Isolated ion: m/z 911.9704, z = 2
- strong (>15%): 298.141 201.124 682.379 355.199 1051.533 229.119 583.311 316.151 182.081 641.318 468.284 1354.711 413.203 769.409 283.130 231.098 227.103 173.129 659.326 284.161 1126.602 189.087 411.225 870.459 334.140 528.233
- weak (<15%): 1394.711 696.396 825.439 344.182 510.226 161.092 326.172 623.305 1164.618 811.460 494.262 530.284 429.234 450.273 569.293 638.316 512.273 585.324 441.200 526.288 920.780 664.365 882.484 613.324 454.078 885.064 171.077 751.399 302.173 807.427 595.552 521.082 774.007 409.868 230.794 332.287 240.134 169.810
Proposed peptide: DISITELPEKIDVSTY (confident)
Monoisotopic mass: 1821.9248 Da
Error: +0.8 ppm
Explained intensity: 73%
Bond coverage: 11 of 15
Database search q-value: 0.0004
Species: Caenorhabditis elegans
Observed mass: 1821.926 Da
Residues whose order the peaks leave open: D1-I2, P8-E9, I11-D12, V13-S14
Assignments:
int(ST-CO): 161.092
int(ST-H2O): 171.077
y1: 182.081
int(ST): 189.087
a2: 201.124
int(PE): 227.103
b2: 229.119
int(TE): 231.098
y2: 283.130
int(SIT-H2O): 284.161
b3-H2O: 298.141
int(SIT): 302.173
b3: 316.151
int(ITE-H2O): 326.172
int(ITE): 344.182
int(PEK): 355.199
b4-H2O: 411.225
b4: 429.234
int(LPEK): 468.284
b5-H2O: 512.273
b5: 530.284
int(PEKID): 583.311
b6-H2O: 641.318
b6: 659.326
int(PEKIDV): 682.379
y7-H2O: 807.427
y7: 825.439
y9: 1051.533
b10: 1126.602
y10: 1164.618
b12: 1354.711
y12: 1394.711

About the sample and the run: The sample was taken from Caenorhabditis elegans. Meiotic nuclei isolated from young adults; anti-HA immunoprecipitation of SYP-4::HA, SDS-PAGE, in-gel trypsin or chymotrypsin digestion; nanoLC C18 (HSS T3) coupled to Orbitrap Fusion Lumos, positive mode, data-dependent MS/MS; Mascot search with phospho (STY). Sample details: strain: syp-4::ha(ie29); gfp::cosa-1(meIs8); genotype: HA-tagged SYP-4, GFP-tagged COSA-1; material: meiotic nuclei from germline; time: young adult (48 hours after L1); medium: peptone-enriched nematode growth medium with E. coli OP50; treatment: bait: anti-HA antibody (SYP-4::HA); extract: anti-HA immunoprecipitation, in-gel digestion. Enzymatic digestion was performed using chymotrypsin.